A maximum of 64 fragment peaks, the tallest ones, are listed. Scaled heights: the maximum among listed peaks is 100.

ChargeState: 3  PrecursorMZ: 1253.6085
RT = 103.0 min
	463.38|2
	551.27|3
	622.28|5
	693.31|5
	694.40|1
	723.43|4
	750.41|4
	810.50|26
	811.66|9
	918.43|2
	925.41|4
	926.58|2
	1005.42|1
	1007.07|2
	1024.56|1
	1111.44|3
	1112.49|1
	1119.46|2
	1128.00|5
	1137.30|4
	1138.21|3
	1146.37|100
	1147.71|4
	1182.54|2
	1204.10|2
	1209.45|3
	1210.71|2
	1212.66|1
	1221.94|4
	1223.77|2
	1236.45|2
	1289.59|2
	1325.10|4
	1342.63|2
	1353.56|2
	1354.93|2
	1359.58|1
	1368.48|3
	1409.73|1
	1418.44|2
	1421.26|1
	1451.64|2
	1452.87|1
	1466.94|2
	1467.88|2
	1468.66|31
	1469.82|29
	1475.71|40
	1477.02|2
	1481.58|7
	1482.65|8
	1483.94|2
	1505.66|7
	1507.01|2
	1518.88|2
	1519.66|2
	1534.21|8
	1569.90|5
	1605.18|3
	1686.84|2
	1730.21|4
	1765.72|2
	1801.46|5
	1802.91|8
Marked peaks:
ion	m/z
y4	723.43
y5 +S	810.50
y6 +D	925.41
y8 +SV	1111.44
y11 +YC[Carbamidomethyl]A	1505.66
y17(2+)	1146.37
y25(2+)	1534.21
y27(2+) +AA	1605.18
b3 +[TMT6plex]-ASY	551.27
b4 +A	622.28
b5 +A	693.31
b6 +G	750.41
b8 +PA	918.43
b13	1468.66
b19(2+)	1128.00
b21(2+) +YC[Carbamidomethyl]	1289.59
b22(2+) +A	1325.10
b26(2+)	1518.88
b5 M+1	694.40
y5 M+1	811.66
y6 M+1	926.58
y8 M+1	1112.49
b13 M+1	1469.82
Candidate peptides: {"[TMT6plex]-ASYAAGPASNYADPYRQLQYC[Carbamidomethyl]ASVDSPYSK[TMT6plex]": "99%"}
PTMs: a TMT 6/10/11-plex tag on the N-terminus, carbamidomethylation on C21 and a TMT 6/10/11-plex tag on K30
Error: -1.4 ppm
Backbone bonds with an ion: 12 of 29
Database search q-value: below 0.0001
Source protein: Catenin delta-2 (Ctnnd2, O35927)
Location: 486-515
Taxon: Mus musculus

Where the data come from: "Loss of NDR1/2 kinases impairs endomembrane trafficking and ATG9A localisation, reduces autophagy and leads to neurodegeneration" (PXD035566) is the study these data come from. Taxonomy: Mus musculus. Sample conditions: strain: C57BL/6J background; material: hippocampus; time: postnatal day 20; extract: total proteome (phospho-enrichment flow-through), high-pH reversed-phase fraction; tmt mix: 5 control and 5 Ndr1/2 double knockout hippocampi; fraction: high-pH fraction 4. The protease here was trypsin. Instrument used: Orbitrap Eclipse. Fragmentation used: CID. Fragment masses are of low resolution, good to about 0.5 m/z.